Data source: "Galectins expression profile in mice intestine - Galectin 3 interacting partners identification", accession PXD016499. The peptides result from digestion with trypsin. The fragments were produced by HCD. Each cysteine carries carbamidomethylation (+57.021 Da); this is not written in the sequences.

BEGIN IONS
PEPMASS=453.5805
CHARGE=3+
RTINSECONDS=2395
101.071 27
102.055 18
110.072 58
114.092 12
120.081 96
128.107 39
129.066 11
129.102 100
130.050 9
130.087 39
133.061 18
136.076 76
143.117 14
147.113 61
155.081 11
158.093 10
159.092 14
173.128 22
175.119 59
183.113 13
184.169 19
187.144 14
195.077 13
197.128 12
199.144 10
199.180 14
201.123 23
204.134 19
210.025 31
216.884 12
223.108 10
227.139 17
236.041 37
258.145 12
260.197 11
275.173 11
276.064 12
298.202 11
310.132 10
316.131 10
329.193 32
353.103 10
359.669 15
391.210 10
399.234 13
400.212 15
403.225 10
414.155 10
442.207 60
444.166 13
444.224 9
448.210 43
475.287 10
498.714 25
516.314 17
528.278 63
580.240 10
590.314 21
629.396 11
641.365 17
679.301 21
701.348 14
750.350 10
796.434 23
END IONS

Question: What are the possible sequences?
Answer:
1. RIEELQDSLQK (confident)

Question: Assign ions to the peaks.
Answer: 129.102 y1-H2O, 528.278 b4, 147.113 y1, 130.087 y1-NH3, 101.071 immonium Q, 590.314 y5, 102.055 immonium E, 641.365 b5, 701.348 y6-NH3, 399.234 b3, 258.145 y2-NH3, 275.173 y2, 475.287 y4

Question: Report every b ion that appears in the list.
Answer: b3, b4 and b5.